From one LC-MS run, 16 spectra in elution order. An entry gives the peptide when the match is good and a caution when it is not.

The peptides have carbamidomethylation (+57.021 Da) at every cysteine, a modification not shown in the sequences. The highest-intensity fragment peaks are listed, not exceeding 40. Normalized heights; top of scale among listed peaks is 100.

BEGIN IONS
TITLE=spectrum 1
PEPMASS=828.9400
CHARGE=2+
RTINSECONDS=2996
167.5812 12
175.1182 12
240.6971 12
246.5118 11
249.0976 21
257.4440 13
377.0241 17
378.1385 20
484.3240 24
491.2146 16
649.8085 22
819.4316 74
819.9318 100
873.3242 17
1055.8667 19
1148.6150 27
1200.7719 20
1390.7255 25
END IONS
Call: QHEICFTQKPVLR with an M+1 precursor 85%; else something unlisted 15%
Modifications: only the fixed ones
Molecular formula: C73H118N22O20S
Bond coverage: 4 of 12
Organism: Caenorhabditis elegans
Observed mass: 1655.865 Da (M+1 peak)
Assigned peaks: y1 175.1182, b2-NH3 249.0976, b3-NH3 378.1385, y4 484.3240, precursor-H2O 2+ 819.4316, precursor-NH3 2+ 819.9318, y9 1148.6150, y11 1390.7255

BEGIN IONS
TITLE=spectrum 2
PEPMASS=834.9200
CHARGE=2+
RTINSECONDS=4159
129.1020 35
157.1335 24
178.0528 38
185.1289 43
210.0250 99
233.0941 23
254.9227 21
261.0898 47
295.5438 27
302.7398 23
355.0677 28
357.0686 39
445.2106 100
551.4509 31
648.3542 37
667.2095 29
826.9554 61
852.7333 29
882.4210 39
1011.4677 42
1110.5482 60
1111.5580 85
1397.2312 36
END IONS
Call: AIMEIVENDSYKQK with an M+1 precursor 90%
Modifications: none
Molecular formula: C72H118N18O25S
Bond coverage: 5 of 13
Organism: Caenorhabditis elegans
Observed mass: 1667.825 Da (M+1 peak)
Assigned peaks: y1-H2O 129.1020, a2 157.1335, b2 185.1289, b4 445.2106, y7 882.4210, y8 1011.4677, y9 1110.5482, y9 13C 1111.5580

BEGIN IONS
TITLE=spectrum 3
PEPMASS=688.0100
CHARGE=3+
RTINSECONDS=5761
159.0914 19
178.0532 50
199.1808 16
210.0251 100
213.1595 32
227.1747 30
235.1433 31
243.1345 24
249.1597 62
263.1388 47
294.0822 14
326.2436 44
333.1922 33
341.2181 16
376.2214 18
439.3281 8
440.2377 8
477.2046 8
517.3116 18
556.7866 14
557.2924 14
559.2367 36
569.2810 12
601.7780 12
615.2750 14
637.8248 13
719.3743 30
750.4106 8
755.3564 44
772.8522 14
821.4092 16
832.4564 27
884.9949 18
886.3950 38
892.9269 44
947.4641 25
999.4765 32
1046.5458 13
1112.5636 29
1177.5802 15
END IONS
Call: YLGCHYHANIISDALWK with an M+1 precursor 85%; else something unlisted 15%
Modifications: only the fixed ones
Molecular formula: C95H137N25O25S
Bond coverage: 5 of 16
Organism: Caenorhabditis elegans
Observed mass: 2061.008 Da (M+1 peak)
Assigned peaks: imm(W) 159.0914, a2 249.1597, y2 333.1922, internal NII 341.2181, y4 517.3116, y10-NH3 2+ 557.2924, b10 2+ 615.2750, y6 719.3743, b13 2+ 772.8522, y7 832.4564, y15 2+ 892.9269

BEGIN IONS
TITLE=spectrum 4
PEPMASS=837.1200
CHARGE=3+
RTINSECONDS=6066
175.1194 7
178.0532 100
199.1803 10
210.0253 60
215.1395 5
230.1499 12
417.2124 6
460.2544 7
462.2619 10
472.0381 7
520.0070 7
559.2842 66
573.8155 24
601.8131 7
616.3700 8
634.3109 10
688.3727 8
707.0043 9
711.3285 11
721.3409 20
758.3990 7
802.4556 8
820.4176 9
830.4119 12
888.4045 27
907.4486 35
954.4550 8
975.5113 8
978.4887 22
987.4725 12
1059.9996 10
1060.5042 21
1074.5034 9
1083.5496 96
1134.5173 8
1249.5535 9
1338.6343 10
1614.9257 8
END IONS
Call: LTKPPVNVHALCSLASVSGDSLSR with an M+1 precursor 90%
Modifications: only the fixed ones
Molecular formula: C107H182N32O35S
Bond coverage: 9 of 23
Organism: Caenorhabditis elegans
Observed mass: 2508.338 Da (M+1 peak)
Assigned peaks: y1 175.1194, b2 215.1395, internal TK 230.1499, y5-H2O 559.2842, y6 634.3109, y8 820.4176, y16 2+ 830.4119, y9 907.4486, y10 978.4887, y21 2+ 1083.5496, y13 1338.6343

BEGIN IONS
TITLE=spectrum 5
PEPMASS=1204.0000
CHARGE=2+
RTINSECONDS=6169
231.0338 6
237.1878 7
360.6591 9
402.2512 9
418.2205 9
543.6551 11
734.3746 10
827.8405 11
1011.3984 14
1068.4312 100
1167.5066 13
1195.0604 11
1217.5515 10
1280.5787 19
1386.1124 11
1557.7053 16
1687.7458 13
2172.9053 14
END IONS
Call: ESASCANENYLVGSSCMQGWR with an M+1 precursor 80%; else ESASCAN(+0.98)ENYLVGSSCMQGWR 5%
Organism: Caenorhabditis elegans
Observed mass: 2405.985 Da (M+1 peak)
Assigned peaks under the best match: y3 418.2205, y8 1011.3984, y9 1068.4312, y10 1167.5066, y11 1280.5787, y13 1557.7053, y19-NH3 2172.9053

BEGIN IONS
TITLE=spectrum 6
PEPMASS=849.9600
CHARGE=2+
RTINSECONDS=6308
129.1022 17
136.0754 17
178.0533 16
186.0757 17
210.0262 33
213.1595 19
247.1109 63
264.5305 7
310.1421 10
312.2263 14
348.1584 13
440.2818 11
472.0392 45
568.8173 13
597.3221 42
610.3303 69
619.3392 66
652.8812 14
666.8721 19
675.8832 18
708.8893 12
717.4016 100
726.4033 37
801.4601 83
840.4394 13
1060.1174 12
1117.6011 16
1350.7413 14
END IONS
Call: LRDFGIVPTHTITPM with an M+1 precursor 80%; else something unlisted 20%
Observed mass: 1697.905 Da (M+1 peak)
Assigned peaks: internal IV 213.1595, y2 247.1109, y3 348.1584, b10 2+ 568.8173, b11-H2O 2+ 610.3303, b11 2+ 619.3392, b12-H2O 2+ 666.8721, b12 2+ 675.8832, b13-H2O 2+ 717.4016, b13 2+ 726.4033, b7 801.4601, precursor-H2O 2+ 840.4394, b12 1350.7413

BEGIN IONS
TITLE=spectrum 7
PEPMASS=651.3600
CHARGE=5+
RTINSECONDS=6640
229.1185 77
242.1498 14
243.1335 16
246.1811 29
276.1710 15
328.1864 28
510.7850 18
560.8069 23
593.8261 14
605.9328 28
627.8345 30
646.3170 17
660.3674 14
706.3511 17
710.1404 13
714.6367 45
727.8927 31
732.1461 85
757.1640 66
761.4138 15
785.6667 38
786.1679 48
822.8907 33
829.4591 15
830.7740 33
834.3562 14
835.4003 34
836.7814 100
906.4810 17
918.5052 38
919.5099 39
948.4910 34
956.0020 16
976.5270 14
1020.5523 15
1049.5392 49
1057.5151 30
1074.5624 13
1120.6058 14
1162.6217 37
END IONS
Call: LDVAAFKPEELKVNLEGHVLTIEGHHEVK with an M+1 precursor 85%; else something unlisted 15%
Modifications: none
Molecular formula: C147H235N39O44
Bond coverage: 9 of 28
Organism: Caenorhabditis elegans
Observed mass: 3251.764 Da (M+1 peak)
Assigned peaks: b2 229.1185, internal VAA 242.1498, y2 246.1811, b3 328.1864, y7 835.4003, y16 2+ 906.4810, b17-H2O 2+ 918.5052, y8 948.4910, y17 2+ 956.0020, y9 1049.5392, y10 1162.6217

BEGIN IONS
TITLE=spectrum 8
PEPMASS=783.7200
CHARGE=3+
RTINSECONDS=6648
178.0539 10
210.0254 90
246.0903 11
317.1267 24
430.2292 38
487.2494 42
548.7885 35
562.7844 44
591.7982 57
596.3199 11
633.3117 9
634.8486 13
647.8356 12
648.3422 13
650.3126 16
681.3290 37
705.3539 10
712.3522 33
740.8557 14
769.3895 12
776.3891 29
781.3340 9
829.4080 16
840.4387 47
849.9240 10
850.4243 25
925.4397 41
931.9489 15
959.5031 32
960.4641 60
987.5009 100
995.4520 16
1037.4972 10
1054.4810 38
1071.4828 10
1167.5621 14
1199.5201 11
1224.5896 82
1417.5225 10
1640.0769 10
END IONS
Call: WREPSLAFHGIEGAFYGPGEK with an M+1 precursor 99%
Modifications: none
Molecular formula: C110H154N28O30
Bond coverage: 11 of 20
Organism: Caenorhabditis elegans
Observed mass: 2348.138 Da (M+1 peak)
Assigned peaks: y4 430.2292, y5 487.2494, b9 2+ 562.7844, b11 2+ 647.8356, b11 2+ 13C 648.3422, y6 650.3126, y13 2+ 681.3290, b12 2+ 712.3522, b6 769.3895, b14 2+ 776.3891, b7 840.4387, b15 2+ 849.9240, b15 2+ 13C 850.4243, y9 925.4397, a8 959.5031, b8 987.5009, y10 1054.4810, y11 1167.5621, y12 1224.5896

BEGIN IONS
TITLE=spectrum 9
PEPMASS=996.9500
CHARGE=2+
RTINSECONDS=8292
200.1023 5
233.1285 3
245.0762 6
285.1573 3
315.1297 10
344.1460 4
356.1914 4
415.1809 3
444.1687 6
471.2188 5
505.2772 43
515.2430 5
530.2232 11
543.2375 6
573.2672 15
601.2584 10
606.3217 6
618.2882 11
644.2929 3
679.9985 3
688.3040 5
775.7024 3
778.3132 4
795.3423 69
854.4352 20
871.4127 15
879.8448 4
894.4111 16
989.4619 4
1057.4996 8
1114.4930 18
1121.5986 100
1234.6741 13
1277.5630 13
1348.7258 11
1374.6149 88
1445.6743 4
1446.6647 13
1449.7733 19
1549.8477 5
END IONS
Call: FDLGNAPYGYVPFCESR with an M+1 precursor 90%
Modifications: only the fixed ones
Molecular formula: C91H126N22O27S
Bond coverage: 6 of 16
Organism: Caenorhabditis elegans
Observed mass: 1991.885 Da (M+1 peak)
Assigned peaks: internal LGN 285.1573, internal LGNA 356.1914, b5-NH3 530.2232, b6-NH3 601.2584, b6 618.2882, y6-NH3 778.3132, y6 795.3423, y7 894.4111, y9 1114.4930, y10 1277.5630, y11 1374.6149, y12 1445.6743

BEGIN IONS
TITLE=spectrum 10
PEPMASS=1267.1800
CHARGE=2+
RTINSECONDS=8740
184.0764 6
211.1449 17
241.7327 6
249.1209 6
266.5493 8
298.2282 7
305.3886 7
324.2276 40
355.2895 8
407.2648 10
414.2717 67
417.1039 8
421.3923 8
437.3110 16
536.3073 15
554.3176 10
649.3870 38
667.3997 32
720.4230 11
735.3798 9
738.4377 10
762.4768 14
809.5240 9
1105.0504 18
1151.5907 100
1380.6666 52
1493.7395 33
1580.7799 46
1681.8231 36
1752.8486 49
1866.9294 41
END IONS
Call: LTEPLLIATSINDPSSTYTTPGLK with an M+1 precursor 90%
Modifications: none
Molecular formula: C113H186N26O39
Bond coverage: 9 of 23
Organism: Caenorhabditis elegans
Observed mass: 2532.345 Da (M+1 peak)
Assigned peaks: internal PL 211.1449, internal PLL 324.2276, y4 414.2717, internal PLLI 437.3110, b5-H2O 536.3073, b5 554.3176, b6-H2O 649.3870, b6 667.3997, b7-H2O 762.4768, y11 1151.5907, y13 1380.6666, y14 1493.7395, y15 1580.7799, y16 1681.8231, y17 1752.8486

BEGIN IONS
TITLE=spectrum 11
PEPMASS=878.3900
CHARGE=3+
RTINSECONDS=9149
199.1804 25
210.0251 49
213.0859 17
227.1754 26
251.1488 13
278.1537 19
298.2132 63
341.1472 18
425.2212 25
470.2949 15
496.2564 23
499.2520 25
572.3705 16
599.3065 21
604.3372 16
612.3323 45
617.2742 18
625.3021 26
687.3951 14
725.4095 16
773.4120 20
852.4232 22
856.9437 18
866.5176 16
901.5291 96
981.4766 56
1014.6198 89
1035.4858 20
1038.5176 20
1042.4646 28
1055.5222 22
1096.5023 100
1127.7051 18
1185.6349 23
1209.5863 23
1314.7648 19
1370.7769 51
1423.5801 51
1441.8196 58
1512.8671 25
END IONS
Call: KYPMNPDEFDGELDENLEAFMK with an M+1 precursor 90%
Modifications: none
Molecular formula: C116H170N26O40S2
Bond coverage: 8 of 21
Organism: Caenorhabditis elegans
Observed mass: 2632.148 Da (M+1 peak)
Assigned peaks: y2 278.1537, y3 425.2212, y4 496.2564, b5-NH3 617.2742, y5 625.3021, y7 852.4232, y8 981.4766, y9 1096.5023, y10 1209.5863, b12 1423.5801

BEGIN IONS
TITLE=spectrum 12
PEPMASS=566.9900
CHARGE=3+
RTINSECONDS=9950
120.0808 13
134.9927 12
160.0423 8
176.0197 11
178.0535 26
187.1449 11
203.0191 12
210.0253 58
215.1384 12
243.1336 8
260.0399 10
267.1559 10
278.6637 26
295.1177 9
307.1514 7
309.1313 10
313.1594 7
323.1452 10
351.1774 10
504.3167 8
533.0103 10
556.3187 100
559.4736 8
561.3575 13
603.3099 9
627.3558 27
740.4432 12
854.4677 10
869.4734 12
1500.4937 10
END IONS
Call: VGEAFVLIELAPLNGR with an M+1 precursor 90%
Modifications: none
Molecular formula: C78H128N20O22
Bond coverage: 5 of 15
Organism: Caenorhabditis elegans
Observed mass: 1697.948 Da (M+1 peak)
Assigned peaks: imm(F) 120.0808, internal IE-CO 215.1384, internal IE 243.1336, y5 2+ 278.6637, y5 556.3187, b6 603.3099, y6 627.3558, y7 740.4432, y8 869.4734

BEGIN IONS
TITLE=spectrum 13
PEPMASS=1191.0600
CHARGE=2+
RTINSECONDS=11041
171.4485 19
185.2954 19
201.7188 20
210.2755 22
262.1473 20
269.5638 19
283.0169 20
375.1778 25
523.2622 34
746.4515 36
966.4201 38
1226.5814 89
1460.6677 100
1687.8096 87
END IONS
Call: NFAAAMSGGIAYLFAQEDNFSR with an M+1 precursor 85%; else something unlisted 15%
Modifications: none
Molecular formula: C106H154N28O33S
Bond coverage: 6 of 21
Organism: Caenorhabditis elegans
Observed mass: 2380.105 Da (M+1 peak)
Assigned peaks: y2 262.1473, y4 523.2622, y8 966.4201, y10 1226.5814, y12 1460.6677, y15 1687.8096

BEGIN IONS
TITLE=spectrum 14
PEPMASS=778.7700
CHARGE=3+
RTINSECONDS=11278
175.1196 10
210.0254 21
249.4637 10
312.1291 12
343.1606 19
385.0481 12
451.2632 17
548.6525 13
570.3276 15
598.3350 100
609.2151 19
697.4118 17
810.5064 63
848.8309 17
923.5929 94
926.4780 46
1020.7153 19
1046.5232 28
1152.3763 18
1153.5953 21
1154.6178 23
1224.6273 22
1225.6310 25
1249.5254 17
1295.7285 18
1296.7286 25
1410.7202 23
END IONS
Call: KLIIDNLLWADLNNVFIYR with an M+1 precursor 85%; else KLIIDNLLWADLNN(+0.98)VFIYR 10%
Modifications: none
Molecular formula: C111H173N27O28
Bond coverage: 9 of 18
Organism: Caenorhabditis elegans
Observed mass: 2333.288 Da (M+1 peak)
Assigned peaks under the best match: y1 175.1196, internal IDN 343.1606, y3 451.2632, y4 598.3350, b6 697.4118, b7 810.5064, b8 923.5929, y9 1153.5953, y10 1224.6273, y10 13C 1225.6310, b11 1295.7285, b11 13C 1296.7286, y11 1410.7202

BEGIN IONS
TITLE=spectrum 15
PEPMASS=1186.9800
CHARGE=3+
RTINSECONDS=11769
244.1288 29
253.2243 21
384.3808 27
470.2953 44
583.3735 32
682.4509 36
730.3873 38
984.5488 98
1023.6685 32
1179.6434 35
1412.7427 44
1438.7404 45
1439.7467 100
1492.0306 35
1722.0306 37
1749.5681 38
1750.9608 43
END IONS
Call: LLDKLVGEYLESTFISPTFLIGHPQIMSPLAK with an M+1 precursor 60%; else something unlisted 40%
Observed mass: 3557.918 Da (M+1 peak)
Assigned peaks: b4 470.2953, b5 583.3735, b6 682.4509, y9 984.5488, y26 2+ 1438.7404

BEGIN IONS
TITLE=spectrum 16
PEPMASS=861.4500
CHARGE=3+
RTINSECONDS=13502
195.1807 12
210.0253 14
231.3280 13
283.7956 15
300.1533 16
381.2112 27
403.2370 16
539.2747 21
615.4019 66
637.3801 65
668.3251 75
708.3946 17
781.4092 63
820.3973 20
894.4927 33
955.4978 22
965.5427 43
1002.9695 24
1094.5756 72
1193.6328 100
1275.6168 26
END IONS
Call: DKGVLNCAAFAAGIVEAILESASFK with an M+1 precursor 90%
Modifications: only the fixed ones
Molecular formula: C115H185N29O36S
Bond coverage: 9 of 24
Organism: Caenorhabditis elegans
Observed mass: 2581.328 Da (M+1 peak)
Assigned peaks: internal VEA 300.1533, y3 381.2112, y5 539.2747, y6 668.3251, y7 781.4092, y8 894.4927, y9 965.5427, y10 1094.5756, y11 1193.6328, b13 1275.6168

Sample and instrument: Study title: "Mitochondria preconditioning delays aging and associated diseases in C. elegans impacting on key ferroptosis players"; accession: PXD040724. Sample origin: Caenorhabditis elegans. Conditions of this sample: material: whole worms; extract: tryptic digest of worm lysate. Proteolytic enzyme: trypsin. Instrument | Q Exactive.